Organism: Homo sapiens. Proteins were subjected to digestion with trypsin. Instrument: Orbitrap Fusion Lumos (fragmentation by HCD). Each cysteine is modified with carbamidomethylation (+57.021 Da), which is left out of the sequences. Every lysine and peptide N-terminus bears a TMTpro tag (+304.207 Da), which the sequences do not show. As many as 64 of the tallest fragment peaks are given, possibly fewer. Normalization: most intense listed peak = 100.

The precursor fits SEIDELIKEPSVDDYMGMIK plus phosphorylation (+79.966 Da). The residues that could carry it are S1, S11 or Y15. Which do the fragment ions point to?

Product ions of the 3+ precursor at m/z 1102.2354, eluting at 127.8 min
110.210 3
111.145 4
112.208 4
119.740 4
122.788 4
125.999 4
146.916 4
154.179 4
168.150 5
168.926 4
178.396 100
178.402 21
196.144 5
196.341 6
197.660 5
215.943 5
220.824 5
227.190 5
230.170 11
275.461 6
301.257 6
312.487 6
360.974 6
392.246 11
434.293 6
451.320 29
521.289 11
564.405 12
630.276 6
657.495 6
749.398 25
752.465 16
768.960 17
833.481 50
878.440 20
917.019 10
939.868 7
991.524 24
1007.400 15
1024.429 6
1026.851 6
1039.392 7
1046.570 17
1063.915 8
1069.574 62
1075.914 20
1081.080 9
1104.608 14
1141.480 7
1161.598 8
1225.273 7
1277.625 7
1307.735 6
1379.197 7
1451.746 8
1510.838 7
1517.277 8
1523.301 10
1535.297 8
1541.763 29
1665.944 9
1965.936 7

S11 is the modified position, so the peptide reads SEIDELIKEPS[Phospho]VDDYMGMIK. With the modification on S11 there is a fit to y6 at 1046.570 and y7 at 1161.598; with it on Y15 there is not. Fits S11, not S1: b4 at 749.398, b9^2 at 833.481 and b6 at 991.524.

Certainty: 99%
Ions assigned: y1 451.320, y2 564.405, y4 752.465, y6 1046.570, y7 1161.598, b1 392.246, b2 521.289, b4 749.398, b5 878.440, b6 991.524, b7 1104.608, b8^2 768.960, b9 1665.944, b9^2 833.481, y1-NH3 434.293, y11-H3PO4 1541.763, b14-H3PO4^2 1081.080, precursor-H3PO4^3 1069.574